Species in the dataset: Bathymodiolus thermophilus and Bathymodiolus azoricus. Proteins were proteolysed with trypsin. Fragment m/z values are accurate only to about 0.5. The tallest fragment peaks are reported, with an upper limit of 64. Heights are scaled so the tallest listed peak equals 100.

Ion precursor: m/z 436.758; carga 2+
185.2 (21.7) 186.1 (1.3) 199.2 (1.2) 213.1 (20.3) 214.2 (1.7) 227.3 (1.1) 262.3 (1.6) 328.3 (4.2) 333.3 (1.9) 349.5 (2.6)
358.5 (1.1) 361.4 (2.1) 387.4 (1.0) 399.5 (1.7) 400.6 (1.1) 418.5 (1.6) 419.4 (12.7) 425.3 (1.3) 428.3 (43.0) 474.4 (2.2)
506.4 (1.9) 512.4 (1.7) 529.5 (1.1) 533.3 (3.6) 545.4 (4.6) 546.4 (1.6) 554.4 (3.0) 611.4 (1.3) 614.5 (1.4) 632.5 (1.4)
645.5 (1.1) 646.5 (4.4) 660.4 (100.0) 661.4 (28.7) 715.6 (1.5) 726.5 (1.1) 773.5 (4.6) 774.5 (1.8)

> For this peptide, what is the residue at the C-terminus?
K (lysine).

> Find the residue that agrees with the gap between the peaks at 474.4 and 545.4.
The spacing of 71.0 matches alanine (A), whose residue mass is 71.0.

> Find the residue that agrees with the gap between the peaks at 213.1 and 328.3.
The two peaks differ by 115.2; this matches aspartate (D), residue mass 115.0.

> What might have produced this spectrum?
VIDAIVDK
Confidence in the match: 99%
Not ruled out: n/a

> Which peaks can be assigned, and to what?
185.2 -> a2; 213.1 -> b2; 328.3 -> b3; 361.4 -> y3; 474.4 -> y4; 545.4 -> y5; 546.4 -> y5 isotope; 660.4 -> y6; 661.4 -> y6 isotope; 773.5 -> y7; 774.5 -> y7 isotope

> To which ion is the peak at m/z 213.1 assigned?
The peak at m/z 213.1 comes from b2, that is, the first 2 residues (VI), charge 1+.

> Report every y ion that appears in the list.
y3, y4, y5, y6 and y7.

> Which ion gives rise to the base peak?
m/z: 660.4 | Ion: y6 | Description: the last 6 residues (DAIVDK), charge 1+